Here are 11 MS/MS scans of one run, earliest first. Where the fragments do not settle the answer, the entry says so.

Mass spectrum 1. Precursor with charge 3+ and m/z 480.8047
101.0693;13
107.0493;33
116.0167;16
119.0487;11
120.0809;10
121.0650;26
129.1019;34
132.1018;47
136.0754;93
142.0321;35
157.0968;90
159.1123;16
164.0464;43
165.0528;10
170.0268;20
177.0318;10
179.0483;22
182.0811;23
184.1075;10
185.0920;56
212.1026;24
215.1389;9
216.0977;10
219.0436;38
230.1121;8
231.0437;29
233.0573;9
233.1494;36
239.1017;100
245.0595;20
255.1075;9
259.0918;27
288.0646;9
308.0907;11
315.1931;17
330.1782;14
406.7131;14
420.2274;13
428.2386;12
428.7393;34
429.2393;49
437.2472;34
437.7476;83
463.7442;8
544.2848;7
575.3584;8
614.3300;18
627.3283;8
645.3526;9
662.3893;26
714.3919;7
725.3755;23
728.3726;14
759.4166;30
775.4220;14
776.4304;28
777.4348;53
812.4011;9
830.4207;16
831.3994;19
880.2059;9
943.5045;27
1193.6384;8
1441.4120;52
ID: no reliable match

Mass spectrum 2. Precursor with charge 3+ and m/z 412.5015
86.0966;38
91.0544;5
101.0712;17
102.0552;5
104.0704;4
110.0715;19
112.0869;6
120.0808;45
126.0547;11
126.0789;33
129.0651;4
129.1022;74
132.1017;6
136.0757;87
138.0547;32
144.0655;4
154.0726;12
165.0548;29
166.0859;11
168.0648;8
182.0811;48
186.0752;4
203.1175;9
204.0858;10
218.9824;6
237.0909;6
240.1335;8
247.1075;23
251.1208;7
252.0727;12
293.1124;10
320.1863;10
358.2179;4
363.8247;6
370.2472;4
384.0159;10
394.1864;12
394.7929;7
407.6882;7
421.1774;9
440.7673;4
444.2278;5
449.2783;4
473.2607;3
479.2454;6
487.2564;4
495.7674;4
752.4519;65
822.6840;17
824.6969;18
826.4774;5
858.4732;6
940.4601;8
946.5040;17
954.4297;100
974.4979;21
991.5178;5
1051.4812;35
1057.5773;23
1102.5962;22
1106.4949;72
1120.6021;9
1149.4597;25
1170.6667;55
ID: unknown

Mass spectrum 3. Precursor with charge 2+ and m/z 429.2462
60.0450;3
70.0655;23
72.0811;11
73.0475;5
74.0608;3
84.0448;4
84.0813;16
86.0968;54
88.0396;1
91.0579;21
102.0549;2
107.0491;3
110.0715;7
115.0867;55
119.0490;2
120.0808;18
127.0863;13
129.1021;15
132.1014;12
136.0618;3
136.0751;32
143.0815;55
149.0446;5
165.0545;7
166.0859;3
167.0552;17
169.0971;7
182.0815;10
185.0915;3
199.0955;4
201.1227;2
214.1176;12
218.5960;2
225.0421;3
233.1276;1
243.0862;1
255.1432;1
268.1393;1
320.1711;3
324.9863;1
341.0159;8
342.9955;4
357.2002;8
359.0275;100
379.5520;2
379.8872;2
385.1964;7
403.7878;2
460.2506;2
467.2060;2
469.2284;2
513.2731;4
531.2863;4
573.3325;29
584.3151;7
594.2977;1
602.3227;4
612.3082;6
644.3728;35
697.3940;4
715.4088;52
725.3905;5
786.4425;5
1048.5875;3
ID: no reliable match

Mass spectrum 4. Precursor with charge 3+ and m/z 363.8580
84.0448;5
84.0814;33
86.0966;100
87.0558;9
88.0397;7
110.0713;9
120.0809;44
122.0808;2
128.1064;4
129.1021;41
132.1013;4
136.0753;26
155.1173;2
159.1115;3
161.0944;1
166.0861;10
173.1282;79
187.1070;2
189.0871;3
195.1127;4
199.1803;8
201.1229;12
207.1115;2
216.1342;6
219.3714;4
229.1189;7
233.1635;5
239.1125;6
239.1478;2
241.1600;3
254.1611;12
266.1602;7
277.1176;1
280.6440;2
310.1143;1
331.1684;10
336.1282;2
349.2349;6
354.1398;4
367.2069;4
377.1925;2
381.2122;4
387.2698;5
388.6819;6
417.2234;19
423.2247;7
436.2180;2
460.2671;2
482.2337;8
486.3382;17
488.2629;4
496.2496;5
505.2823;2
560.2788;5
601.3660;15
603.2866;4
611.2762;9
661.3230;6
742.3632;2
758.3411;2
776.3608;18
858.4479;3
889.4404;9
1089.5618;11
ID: SLIDTHKEF
Est. probability: 0.98
Not ruled out: none close
Monoisotopic mass: 1088.5502 Da | Share of listed intensity explained: 64% | Organism: Homo sapiens
Identified fragments:
84.0448;5 "immonium E-H2O"
84.0814;33 "immonium K-NH3"
86.0966;100 "immonium L/I"
87.0558;9 "?"
88.0397;7 "immonium D"
110.0713;9 "immonium H"
120.0809;44 "immonium F"
122.0808;2 "?"
128.1064;4 "?"
129.1021;41 "?"
132.1013;4 "?"
136.0753;26 "?"
155.1173;2 "?"
159.1115;3 "?"
161.0944;1 "?"
166.0861;10 "y1"
173.1282;79 "a2"
187.1070;2 "?"
189.0871;3 "?"
195.1127;4 "?"
199.1803;8 "?"
201.1229;12 "b2"
207.1115;2 "?"
216.1342;6 "?"
219.3714;4 "?"
229.1189;7 "int. ID"
233.1635;5 "?"
239.1125;6 "int. TH"
239.1478;2 "?"
241.1600;3 "?"
254.1611;12 "?"
266.1602;7 "int. HK"
277.1176;1 "y2-H2O"
280.6440;2 "y4^2+"
310.1143;1 "?"
331.1684;10 "y5^2+"
336.1282;2 "int. DTH-H2O"
349.2349;6 "?"
354.1398;4 "int. DTH"
367.2069;4 "int. THK"
377.1925;2 "?"
381.2122;4 "?"
387.2698;5 "?"
388.6819;6 "y6^2+"
417.2234;19 "?"
423.2247;7 "y3"
436.2180;2 "y7-H2O^2+"
460.2671;2 "?"
482.2337;8 "int. DTHK"
486.3382;17 "?"
488.2629;4 "?"
496.2496;5 "int. THKE"
505.2823;2 "?"
560.2788;5 "y4"
601.3660;15 "?"
603.2866;4 "?"
611.2762;9 "?"
661.3230;6 "y5"
742.3632;2 "?"
758.3411;2 "y6-H2O"
776.3608;18 "y6"
858.4479;3 "?"
889.4404;9 "y7"
1089.5618;11 "p"

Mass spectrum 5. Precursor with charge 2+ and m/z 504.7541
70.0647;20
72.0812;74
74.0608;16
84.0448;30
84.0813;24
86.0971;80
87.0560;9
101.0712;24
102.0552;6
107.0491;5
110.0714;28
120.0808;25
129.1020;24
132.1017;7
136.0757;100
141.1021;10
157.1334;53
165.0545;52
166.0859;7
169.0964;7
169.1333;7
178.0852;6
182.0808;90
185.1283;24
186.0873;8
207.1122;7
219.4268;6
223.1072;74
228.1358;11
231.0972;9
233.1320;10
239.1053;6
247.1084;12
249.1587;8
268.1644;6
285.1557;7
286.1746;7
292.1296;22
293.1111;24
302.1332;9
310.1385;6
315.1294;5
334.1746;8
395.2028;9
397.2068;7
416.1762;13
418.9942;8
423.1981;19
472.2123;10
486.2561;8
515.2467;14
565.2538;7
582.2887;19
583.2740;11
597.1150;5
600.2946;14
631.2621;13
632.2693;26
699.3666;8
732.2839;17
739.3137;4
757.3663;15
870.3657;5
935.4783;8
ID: ALTEANVQY
Est. probability: 0.95
Not ruled out: none close
Monoisotopic mass: 1007.4924 Da | Share of listed intensity explained: 58% | Organism: Homo sapiens
Identified fragments:
70.0647;20 "?"
72.0812;74 "immonium V"
74.0608;16 "immonium T"
84.0448;30 "immonium E-H2O"
84.0813;24 "?"
86.0971;80 "immonium L/I"
87.0560;9 "immonium N"
101.0712;24 "immonium Q"
102.0552;6 "immonium E"
107.0491;5 "?"
110.0714;28 "?"
120.0808;25 "?"
129.1020;24 "?"
132.1017;7 "?"
136.0757;100 "immonium Y"
141.1021;10 "?"
157.1334;53 "a2"
165.0545;52 "?"
166.0859;7 "?"
169.0964;7 "?"
169.1333;7 "?"
178.0852;6 "?"
182.0808;90 "y1"
185.1283;24 "b2"
186.0873;8 "int. AN"
207.1122;7 "?"
219.4268;6 "?"
223.1072;74 "?"
228.1358;11 "int. VQ"
231.0972;9 "int. TE"
233.1320;10 "?"
239.1053;6 "?"
247.1084;12 "?"
249.1587;8 "?"
268.1644;6 "b3-H2O"
285.1557;7 "int. ANV"
286.1746;7 "b3"
292.1296;22 "y2-H2O"
293.1111;24 "y2-NH3"
302.1332;9 "int. TEA"
310.1385;6 "y2"
315.1294;5 "int. EAN"
334.1746;8 "?"
395.2028;9 "?"
397.2068;7 "b4-H2O"
416.1762;13 "int. TEAN"
418.9942;8 "?"
423.1981;19 "?"
472.2123;10 "?"
486.2561;8 "b5"
515.2467;14 "?"
565.2538;7 "?"
582.2887;19 "b6-H2O"
583.2740;11 "b6-NH3"
597.1150;5 "?"
600.2946;14 "b6"
631.2621;13 "?"
632.2693;26 "?"
699.3666;8 "b7"
732.2839;17 "?"
739.3137;4 "?"
757.3663;15 "?"
870.3657;5 "?"
935.4783;8 "?"

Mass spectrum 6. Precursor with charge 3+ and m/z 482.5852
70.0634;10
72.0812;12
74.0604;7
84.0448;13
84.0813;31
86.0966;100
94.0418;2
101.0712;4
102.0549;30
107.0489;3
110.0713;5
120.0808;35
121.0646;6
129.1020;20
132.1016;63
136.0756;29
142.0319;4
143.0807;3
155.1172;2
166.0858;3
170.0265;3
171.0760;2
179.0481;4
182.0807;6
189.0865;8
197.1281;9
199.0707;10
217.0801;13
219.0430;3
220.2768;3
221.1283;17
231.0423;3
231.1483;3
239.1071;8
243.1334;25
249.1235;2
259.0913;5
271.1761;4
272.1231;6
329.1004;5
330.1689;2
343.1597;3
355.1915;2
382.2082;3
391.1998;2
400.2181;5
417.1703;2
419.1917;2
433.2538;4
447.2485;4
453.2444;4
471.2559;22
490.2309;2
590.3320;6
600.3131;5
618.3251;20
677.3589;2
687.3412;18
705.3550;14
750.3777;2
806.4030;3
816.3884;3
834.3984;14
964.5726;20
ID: no peptide assigned

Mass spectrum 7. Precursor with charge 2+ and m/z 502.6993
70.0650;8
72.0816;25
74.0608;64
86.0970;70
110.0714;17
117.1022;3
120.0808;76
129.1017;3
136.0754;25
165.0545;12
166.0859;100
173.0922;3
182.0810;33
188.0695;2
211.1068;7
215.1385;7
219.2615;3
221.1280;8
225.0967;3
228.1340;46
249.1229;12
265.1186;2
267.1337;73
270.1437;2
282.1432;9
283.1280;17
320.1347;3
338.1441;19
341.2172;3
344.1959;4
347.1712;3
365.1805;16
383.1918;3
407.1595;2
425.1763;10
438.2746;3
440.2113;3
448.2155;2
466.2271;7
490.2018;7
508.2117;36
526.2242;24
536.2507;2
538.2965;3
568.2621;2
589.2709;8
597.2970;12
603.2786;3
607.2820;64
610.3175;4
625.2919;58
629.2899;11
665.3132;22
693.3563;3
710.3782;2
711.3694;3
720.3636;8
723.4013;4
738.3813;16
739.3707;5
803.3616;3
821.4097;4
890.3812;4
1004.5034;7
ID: none found
Part of the spectrum fits: VQIPPSTTY/2 at m/z 503.27, with y1 182.0810 | b2 228.1340 | y2 283.1280 | b3 341.2172 | b4 438.2746 | y5 568.2621 | y6 665.3132 | b7 723.4013

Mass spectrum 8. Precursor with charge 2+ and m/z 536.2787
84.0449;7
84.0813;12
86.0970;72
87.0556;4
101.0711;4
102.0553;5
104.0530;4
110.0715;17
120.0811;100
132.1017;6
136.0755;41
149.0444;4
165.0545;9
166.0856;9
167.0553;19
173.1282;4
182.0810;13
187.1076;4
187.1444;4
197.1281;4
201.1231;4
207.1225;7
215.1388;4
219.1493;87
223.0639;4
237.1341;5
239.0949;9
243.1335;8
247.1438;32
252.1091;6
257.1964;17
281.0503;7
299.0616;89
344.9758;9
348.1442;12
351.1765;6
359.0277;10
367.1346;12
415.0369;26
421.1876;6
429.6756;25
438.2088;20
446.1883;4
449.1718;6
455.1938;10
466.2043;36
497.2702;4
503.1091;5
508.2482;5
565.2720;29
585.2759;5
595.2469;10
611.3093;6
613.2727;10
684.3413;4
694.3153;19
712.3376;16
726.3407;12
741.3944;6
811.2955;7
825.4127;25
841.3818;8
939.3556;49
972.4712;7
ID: VFVDNHVEL
Est. probability: 0.99
Not ruled out: none close
Monoisotopic mass: 1070.5397 Da | Share of listed intensity explained: 45% | Organism: Homo sapiens
Identified fragments:
84.0449;7 "immonium E-H2O"
84.0813;12 "?"
86.0970;72 "immonium L/I"
87.0556;4 "immonium N"
101.0711;4 "?"
102.0553;5 "immonium E"
104.0530;4 "?"
110.0715;17 "immonium H"
120.0811;100 "immonium F"
132.1017;6 "y1"
136.0755;41 "?"
149.0444;4 "?"
165.0545;9 "?"
166.0856;9 "?"
167.0553;19 "?"
173.1282;4 "?"
182.0810;13 "?"
187.1076;4 "?"
187.1444;4 "?"
197.1281;4 "?"
201.1231;4 "?"
207.1225;7 "?"
215.1388;4 "?"
219.1493;87 "a2"
223.0639;4 "?"
237.1341;5 "?"
239.0949;9 "?"
243.1335;8 "y2-H2O"
247.1438;32 "b2"
252.1091;6 "?"
257.1964;17 "?"
281.0503;7 "?"
299.0616;89 "?"
344.9758;9 "?"
348.1442;12 "?"
351.1765;6 "int. NHV"
359.0277;10 "?"
367.1346;12 "int. DNH"
415.0369;26 "?"
421.1876;6 "?"
429.6756;25 "?"
438.2088;20 "?"
446.1883;4 "?"
449.1718;6 "?"
455.1938;10 "?"
466.2043;36 "int. VDNH"
497.2702;4 "y4"
503.1091;5 "?"
508.2482;5 "?"
565.2720;29 "?"
585.2759;5 "?"
595.2469;10 "?"
611.3093;6 "y5"
613.2727;10 "?"
684.3413;4 "a6"
694.3153;19 "?"
712.3376;16 "b6"
726.3407;12 "y6"
741.3944;6 "?"
811.2955;7 "?"
825.4127;25 "y7"
841.3818;8 "?"
939.3556;49 "?"
972.4712;7 "y8"

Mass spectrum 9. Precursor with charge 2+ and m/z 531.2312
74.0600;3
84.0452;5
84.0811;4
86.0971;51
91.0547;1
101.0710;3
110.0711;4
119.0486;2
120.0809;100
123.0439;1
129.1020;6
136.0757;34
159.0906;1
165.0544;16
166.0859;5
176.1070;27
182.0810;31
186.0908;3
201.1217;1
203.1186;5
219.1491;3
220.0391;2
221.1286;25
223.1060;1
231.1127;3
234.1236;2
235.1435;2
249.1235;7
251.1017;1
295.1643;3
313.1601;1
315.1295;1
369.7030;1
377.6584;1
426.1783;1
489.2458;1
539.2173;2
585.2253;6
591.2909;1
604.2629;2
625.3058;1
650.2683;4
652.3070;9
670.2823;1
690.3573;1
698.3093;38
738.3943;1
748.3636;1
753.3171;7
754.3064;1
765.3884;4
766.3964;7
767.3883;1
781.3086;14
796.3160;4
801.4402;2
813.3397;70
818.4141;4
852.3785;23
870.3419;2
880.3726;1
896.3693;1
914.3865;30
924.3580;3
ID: unassigned

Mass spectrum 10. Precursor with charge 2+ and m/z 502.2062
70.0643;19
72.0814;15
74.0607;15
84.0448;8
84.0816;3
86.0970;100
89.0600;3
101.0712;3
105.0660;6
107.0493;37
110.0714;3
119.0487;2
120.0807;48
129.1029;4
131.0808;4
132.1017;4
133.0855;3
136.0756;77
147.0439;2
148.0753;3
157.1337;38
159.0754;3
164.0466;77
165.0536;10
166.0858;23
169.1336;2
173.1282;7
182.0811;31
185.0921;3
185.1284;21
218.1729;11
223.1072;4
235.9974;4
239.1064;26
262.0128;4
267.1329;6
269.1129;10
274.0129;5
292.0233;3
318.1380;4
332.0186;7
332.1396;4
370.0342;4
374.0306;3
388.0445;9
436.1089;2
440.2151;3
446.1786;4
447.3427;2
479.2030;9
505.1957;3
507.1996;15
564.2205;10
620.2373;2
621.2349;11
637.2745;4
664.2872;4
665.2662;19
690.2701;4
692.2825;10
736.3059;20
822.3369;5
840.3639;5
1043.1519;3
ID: unknown

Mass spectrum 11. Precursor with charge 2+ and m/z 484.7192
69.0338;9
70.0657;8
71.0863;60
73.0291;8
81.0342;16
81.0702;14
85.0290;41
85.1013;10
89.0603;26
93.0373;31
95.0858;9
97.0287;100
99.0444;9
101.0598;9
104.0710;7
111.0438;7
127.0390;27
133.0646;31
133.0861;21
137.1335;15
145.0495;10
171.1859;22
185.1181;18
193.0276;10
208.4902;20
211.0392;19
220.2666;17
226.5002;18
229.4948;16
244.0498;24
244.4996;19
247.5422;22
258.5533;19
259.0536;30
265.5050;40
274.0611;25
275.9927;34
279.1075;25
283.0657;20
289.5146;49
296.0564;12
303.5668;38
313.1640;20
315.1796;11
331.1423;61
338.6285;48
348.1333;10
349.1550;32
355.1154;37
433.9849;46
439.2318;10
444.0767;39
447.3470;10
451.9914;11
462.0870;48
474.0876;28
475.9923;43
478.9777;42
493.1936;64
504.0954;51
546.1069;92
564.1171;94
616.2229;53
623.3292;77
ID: no confident match

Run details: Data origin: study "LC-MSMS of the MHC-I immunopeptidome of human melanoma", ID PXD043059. This one is from Homo sapiens. The study maps the MHC class I immunopeptidome of human melanoma to identify tumor antigens for immunotherapy. HLA class I-bound peptides were immunopurified and sequenced by LC-MS/MS, and the peptides were identified against sample-specific databases built from RNA-sequencing. The deposited runs come from several melanoma samples (cell lines or tumor tissues), each injected once or twice, with no treatment groups. Recorded for this sample: extract: MHC class I immunoprecipitated peptides. Was there a digestion step? No, the peptides were measured without protease treatment. MS instrument: orbitrap.